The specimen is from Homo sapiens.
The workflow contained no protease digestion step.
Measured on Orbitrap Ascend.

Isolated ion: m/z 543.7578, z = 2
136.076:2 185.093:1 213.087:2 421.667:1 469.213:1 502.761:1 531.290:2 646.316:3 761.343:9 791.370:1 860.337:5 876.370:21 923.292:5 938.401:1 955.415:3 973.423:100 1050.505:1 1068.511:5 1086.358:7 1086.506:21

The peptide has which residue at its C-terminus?
L/I (leucine or isoleucine).

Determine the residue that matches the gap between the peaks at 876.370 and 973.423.
A difference of 97.053 is observed; it matches proline (P), residue mass 97.053.

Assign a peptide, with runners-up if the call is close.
{"IPDDDNERL": "99%"}

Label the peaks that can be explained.
y4 = 531.290; y5 = 646.316; y6 = 761.343; y7 = 876.370; y8 = 973.423; b8 = 955.415; precursor = 1086.506; int PD-CO = 185.093; int PD = 213.087

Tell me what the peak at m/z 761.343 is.
m/z 761.343 represents y6, namely the last 6 residues (DDNERL), charge 1+.